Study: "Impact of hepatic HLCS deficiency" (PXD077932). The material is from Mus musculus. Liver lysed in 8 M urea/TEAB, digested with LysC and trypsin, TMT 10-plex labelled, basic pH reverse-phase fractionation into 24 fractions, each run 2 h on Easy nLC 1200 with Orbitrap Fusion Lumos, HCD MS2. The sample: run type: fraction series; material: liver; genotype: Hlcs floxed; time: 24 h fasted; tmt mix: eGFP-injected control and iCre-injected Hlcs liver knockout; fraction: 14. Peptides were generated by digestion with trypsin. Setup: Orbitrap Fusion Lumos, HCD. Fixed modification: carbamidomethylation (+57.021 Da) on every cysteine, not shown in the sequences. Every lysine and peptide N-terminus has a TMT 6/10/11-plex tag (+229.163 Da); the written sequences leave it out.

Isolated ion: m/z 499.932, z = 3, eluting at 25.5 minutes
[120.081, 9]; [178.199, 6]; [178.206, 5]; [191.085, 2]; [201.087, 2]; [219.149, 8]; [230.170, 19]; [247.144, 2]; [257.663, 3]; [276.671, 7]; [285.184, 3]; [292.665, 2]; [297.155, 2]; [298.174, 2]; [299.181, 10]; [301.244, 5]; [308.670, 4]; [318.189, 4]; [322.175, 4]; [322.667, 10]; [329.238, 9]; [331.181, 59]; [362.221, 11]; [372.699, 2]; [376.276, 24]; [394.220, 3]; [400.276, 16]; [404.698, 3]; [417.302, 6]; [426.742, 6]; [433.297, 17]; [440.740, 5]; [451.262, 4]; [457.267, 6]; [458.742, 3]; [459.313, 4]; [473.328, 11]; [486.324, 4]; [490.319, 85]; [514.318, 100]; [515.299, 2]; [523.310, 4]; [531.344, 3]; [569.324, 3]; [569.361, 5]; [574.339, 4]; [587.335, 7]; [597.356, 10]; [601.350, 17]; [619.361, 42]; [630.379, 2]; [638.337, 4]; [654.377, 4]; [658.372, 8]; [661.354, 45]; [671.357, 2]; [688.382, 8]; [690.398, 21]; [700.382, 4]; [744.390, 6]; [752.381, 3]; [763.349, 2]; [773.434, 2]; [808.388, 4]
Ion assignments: {"y1+ +K": 376.276, "y2+ +G": 433.297, "y3+ +G": 490.319, "y4+ +E": 619.361, "y5+ +A": 690.398, "b1+ +V": 329.238, "b2+ +A": 400.276, "b3+ +N": 514.318, "b4+ +M(+15.99)": 661.354, "b5+ +M(+15.99)": 808.388, "y4-H2O+": 601.350, "y6-CH4SO+": 773.434, "b4-CH4SO+": 597.356, "b5-CH4SO+": 744.390, "a1+": 301.244, "a3+": 486.324, "AE internal": 201.087, "cleaved tag": 230.170}
Potential peptides:
- VANM(+15.99)M(+15.99)AEGGK: firm
PTMs: oxidation on M4 and oxidation on M5; Cleavages seen: 9 of 9; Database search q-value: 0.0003; Source protein: Phospholipase B-like 1 (Plbd1, Q8VCI0); Residues: 329-338; Protein's organism: Mus musculus; Residues the ladder does not order: none